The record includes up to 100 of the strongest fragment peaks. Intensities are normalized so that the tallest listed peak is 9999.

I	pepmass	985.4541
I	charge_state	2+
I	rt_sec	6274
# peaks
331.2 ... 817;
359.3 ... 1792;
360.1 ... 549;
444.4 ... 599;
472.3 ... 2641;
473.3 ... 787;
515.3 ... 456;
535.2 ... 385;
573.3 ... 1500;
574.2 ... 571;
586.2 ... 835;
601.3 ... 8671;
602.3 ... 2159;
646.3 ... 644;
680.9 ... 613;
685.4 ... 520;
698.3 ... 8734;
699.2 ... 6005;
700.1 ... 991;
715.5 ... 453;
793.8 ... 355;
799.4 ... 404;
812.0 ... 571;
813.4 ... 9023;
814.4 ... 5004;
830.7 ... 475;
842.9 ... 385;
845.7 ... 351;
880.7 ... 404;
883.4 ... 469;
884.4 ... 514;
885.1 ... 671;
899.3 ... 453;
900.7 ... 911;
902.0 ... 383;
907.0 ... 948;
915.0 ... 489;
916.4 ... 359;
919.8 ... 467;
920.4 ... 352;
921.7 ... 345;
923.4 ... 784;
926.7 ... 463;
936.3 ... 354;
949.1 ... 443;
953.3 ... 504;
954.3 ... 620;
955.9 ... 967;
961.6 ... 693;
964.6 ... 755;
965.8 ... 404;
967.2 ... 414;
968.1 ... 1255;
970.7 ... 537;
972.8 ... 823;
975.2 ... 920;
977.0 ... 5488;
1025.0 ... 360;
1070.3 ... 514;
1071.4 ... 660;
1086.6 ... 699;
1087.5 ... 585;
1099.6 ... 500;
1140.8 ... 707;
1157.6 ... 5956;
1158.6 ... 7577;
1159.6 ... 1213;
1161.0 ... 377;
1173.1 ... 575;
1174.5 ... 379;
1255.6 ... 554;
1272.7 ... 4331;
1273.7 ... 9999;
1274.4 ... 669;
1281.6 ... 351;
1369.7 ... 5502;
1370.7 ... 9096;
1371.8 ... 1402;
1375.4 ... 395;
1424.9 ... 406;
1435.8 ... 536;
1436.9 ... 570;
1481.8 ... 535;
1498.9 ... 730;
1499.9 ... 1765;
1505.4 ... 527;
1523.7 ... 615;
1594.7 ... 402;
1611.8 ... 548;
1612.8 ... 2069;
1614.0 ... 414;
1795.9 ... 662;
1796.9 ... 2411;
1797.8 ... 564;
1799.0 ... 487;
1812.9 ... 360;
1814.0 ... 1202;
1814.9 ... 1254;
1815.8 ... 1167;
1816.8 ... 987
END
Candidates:
1. [TMT6plex]-ELEPDSWADYSSADR (0.99)
Elemental formula: C82[13C]4H125N20[15N]O32 | Calculated mass: 1968.8904 Da | Intensity explained: 40% | Cleavages seen: 9 of 14 | Protein match: Uncharacterized protein (PAPYR_9784, A0ABQ8UA69) | Species: Paratrimastix pyriformis
Assignments: y7 or b5 (813.4), y6 (698.3), b3 (601.3), y10 (1157.6), y12 (1369.7), y11 or b9 (1272.7), b2 (472.3), b3 iso1 (602.3), b1 (359.3), a3 (573.3), b6 (900.7), a1 (331.2), b2 iso1 (473.3), b7 (1086.6), b14 (1795.9), a2 (444.4), b7 iso1 (1087.5), b10 iso1 (1436.9), b1 iso1 (360.1), y14 (1611.8), b10 (1435.8), y12++ (685.4), y8 (884.4), y14-NH3 (1594.7), y5 (535.2)

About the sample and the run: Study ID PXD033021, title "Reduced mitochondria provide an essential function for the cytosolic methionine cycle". Derived from Paratrimastix pyriformis. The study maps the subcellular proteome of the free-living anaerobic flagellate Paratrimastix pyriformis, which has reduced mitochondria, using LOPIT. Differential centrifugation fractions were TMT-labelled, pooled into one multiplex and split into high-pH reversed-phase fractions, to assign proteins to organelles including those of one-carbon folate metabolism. Conditions of this sample: material: cells; tmt channels: differential centrifugation subcellular fractions (LOPIT). The digestion used trypsin. Fragmentation by CID; spectra measured on Orbitrap Fusion. The fragment scans are low resolution (about ±0.5 m/z).